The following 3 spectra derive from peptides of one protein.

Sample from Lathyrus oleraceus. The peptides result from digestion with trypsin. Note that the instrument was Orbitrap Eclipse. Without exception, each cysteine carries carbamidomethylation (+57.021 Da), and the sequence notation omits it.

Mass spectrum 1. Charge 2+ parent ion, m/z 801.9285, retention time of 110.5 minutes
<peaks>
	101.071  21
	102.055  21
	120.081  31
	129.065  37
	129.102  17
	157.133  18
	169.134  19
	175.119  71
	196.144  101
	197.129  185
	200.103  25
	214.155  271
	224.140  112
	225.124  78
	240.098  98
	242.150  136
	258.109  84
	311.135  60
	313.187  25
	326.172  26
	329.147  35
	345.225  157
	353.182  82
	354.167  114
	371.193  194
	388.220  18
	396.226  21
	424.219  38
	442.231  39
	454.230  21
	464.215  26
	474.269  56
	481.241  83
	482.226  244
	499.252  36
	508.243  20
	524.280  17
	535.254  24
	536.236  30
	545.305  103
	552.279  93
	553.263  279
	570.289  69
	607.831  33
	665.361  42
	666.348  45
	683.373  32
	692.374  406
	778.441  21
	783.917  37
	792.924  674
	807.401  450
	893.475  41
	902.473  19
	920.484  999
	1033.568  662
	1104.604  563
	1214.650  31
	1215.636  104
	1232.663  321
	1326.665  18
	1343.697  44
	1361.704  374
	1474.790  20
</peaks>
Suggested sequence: QLEQAILDFAEGLR (confidence 0.99)
Fragment matches:
101.071 → a1
102.055 → imm. E
120.081 → imm. F
175.119 → y1
200.103 → int. QA
214.155 → a2
224.140 → b2-H2O
225.124 → b2-NH3
240.098 → int. EQ-H2O
242.150 → b2
258.109 → int. EQ
311.135 → int. EQA-H2O
313.187 → int. QAI
329.147 → int. EQA
345.225 → y3
353.182 → b3-H2O
354.167 → b3-NH3
371.193 → b3
442.231 → int. LEQA
474.269 → y4
481.241 → b4-H2O
482.226 → b4-NH3
499.252 → b4
545.305 → y5
552.279 → b5-H2O
553.263 → b5-NH3
570.289 → b5
607.831 → y11-H2O 2+
665.361 → b6-H2O
666.348 → b6-NH3
683.373 → b6
692.374 → y6
778.441 → b7-H2O
792.924 → parent-H2O 2+
807.401 → y7
893.475 → b8-H2O
902.473 → y8-H2O
920.484 → y8
1033.568 → y9
1104.604 → y10
1214.650 → y11-H2O
1215.636 → y11-NH3
1232.663 → y11
1343.697 → y12-H2O
1361.704 → y12
1474.790 → y13

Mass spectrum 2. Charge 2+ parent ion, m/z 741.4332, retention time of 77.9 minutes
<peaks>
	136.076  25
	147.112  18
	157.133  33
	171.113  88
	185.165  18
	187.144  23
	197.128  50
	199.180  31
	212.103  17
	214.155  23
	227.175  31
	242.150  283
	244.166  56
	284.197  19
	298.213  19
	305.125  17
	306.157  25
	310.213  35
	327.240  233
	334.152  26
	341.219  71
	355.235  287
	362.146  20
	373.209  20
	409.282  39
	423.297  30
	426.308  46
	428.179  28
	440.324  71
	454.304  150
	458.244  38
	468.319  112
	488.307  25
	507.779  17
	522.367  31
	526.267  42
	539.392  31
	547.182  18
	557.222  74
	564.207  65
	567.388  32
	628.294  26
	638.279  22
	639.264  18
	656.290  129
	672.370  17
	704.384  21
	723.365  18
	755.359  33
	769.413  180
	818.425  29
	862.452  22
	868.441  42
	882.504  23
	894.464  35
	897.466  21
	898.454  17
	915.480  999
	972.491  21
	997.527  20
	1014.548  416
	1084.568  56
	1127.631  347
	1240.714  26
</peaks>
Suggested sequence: LGAIIVPNSEEVLK (confidence 0.99)
Fragment matches:
147.112 → y1
171.113 → b2
197.128 → int. VP
199.180 → int. II-CO
212.103 → int. PN
214.155 → a3
227.175 → int. II
242.150 → b3
298.213 → int. AII
310.213 → int. IVP
327.240 → a4
355.235 → b4
423.297 → int. IIVP
428.179 → int. PNSE
440.324 → a5
458.244 → y8 2+
468.319 → b5
488.307 → y4
507.779 → y9 2+
539.392 → a6
557.222 → int. PNSEE
567.388 → b6
656.290 → int. PNSEEV
704.384 → y6
818.425 → y7
897.466 → y8-H2O
898.454 → y8-NH3
915.480 → y8
997.527 → y9-NH3
1014.548 → y9
1127.631 → y10
1240.714 → y11

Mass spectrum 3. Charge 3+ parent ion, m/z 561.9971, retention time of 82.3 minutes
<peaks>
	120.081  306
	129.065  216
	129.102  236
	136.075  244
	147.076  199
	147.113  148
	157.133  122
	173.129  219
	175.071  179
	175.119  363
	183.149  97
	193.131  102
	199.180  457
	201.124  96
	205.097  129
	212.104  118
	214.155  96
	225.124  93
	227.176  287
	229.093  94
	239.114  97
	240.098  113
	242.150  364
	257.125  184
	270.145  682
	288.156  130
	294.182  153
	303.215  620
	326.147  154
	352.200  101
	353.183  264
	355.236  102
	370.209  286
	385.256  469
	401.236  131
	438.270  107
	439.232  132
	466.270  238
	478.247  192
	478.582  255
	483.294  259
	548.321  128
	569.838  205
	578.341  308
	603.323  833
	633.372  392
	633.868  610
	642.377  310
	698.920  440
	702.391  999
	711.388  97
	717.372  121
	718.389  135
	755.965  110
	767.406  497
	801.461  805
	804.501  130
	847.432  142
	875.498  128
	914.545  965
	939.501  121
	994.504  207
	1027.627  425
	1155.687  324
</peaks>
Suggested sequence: SSIIQQILVVGQDKR (confidence 0.99)
Fragment matches:
147.076 → a2
173.129 → int. SI-CO
175.071 → b2
175.119 → y1
199.180 → int. II-CO
201.124 → int. SI
214.155 → int. IQ-CO
227.176 → int. II
242.150 → int. IQ
257.125 → int. QQ
270.145 → b3-H2O
288.156 → b3
303.215 → y2
355.236 → int. IIQ
370.209 → int. IQQ
401.236 → b4
483.294 → int. IIQQ
569.838 → y10-NH3 2+
603.323 → y5
633.372 → y11-H2O 2+
633.868 → y11-NH3 2+
642.377 → y11 2+
698.920 → y12 2+
702.391 → y6
801.461 → y7
914.545 → y8
1027.627 → y9
1155.687 → y10

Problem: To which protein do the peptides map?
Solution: Acyl-activating enzyme 16 (KIW84_071919, A0A9D4ZWQ7, Pisum sativum).

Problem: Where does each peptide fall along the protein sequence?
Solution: QLEQAILDFAEGLR (99-112), SSIIQQILVVGQDKR (600-614), LGAIIVPNSEEVLK (616-629).

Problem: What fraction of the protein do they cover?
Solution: Covered residues: 43/709 (6%).